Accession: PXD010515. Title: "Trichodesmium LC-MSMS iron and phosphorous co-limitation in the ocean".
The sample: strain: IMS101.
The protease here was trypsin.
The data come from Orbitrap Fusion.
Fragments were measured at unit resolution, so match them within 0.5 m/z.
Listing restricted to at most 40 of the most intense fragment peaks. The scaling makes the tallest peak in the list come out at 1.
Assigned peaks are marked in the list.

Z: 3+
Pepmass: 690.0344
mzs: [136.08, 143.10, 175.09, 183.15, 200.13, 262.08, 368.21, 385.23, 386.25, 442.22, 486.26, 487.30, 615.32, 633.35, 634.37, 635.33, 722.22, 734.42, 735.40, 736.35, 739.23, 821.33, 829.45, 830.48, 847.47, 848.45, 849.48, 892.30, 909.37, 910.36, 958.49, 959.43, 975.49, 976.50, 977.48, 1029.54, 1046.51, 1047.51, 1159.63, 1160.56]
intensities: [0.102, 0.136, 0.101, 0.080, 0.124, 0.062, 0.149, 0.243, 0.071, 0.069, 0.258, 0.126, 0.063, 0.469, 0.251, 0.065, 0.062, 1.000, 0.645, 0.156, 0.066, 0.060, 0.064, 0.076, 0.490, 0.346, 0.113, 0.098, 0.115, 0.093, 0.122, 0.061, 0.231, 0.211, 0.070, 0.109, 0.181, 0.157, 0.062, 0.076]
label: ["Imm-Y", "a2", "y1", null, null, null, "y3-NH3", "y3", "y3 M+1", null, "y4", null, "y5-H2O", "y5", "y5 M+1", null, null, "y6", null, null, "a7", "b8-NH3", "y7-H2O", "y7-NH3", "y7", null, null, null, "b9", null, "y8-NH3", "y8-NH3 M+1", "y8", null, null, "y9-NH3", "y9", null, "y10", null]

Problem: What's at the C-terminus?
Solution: Arginine, R.

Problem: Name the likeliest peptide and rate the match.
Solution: {"GLFNGDYAALAQLTFTPIR": "99%"}

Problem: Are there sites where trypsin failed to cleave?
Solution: It has none.

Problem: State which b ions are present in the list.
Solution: b9.

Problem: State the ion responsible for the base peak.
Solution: The peak at m/z 734.42 comes from y6, that is, the last 6 residues (TFTPIR), charge 1+.

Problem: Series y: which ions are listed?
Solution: y1, y3, y4, y5, y6, y7, y8, y9 and y10.